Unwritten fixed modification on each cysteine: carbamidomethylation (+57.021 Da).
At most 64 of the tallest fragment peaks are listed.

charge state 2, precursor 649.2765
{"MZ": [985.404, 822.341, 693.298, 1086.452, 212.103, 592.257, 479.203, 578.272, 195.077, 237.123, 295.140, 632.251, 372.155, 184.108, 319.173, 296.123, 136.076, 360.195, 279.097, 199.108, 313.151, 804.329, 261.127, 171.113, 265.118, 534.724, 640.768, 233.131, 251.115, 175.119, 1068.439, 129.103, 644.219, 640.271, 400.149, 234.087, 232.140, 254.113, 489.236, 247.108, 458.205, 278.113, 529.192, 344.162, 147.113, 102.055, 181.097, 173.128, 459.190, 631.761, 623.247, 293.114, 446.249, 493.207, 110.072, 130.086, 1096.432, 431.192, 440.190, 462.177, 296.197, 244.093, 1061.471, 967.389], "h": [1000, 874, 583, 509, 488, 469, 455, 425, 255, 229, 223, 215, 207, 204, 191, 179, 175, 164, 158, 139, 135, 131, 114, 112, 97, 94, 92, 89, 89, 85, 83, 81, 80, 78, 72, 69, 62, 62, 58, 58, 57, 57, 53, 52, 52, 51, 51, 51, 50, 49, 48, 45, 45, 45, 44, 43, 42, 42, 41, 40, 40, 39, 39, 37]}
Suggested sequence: NPTYEDVCSGR, 0.99
Modified residues: only the fixed ones | Molecular formula: C52H80N16O21S | Calculated monoisotopic mass: 1296.5405 Da | Matched intensity: 78% | Residues whose order the peaks leave open: none
What each peak is: [(985.404, "y8"), (822.341, "y7"), (693.298, "y6"), (1086.452, "y9"), (212.103, "b2"), (592.257, "y10++"), (479.203, "y4"), (578.272, "y5"), (195.077, "b2-NH3"), (237.123, "internal-TY-CO"), (295.140, "b3-H2O"), (184.108, "a2"), (319.173, "y3"), (296.123, "b3-NH3"), (136.076, "imm Y"), (199.108, "internal-PT"), (313.151, "b3"), (804.329, "y7-H2O"), (171.113, "internal-PT-CO"), (265.118, "internal-TY"), (534.724, "y9-H2O++"), (640.768, "precursor-NH3++"), (175.119, "y1"), (1068.439, "y9-H2O"), (640.271, "precursor-H2O++"), (232.140, "y2"), (247.108, "internal-TY-H2O"), (458.205, "b4-H2O"), (102.055, "imm E"), (181.097, "internal-PT-H2O"), (459.190, "b4-NH3"), (293.114, "internal-YE"), (493.207, "y8++"), (462.177, "y4-NH3"), (967.389, "y8-H2O")]

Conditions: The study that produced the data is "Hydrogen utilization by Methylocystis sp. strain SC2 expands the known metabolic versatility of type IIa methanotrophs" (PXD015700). Sample source (organism): Methylocystis hydrogenophila. Conditions of this sample: strain: SC2; material: cells. The proteins were cleaved with trypsin. Data were collected on Q Exactive.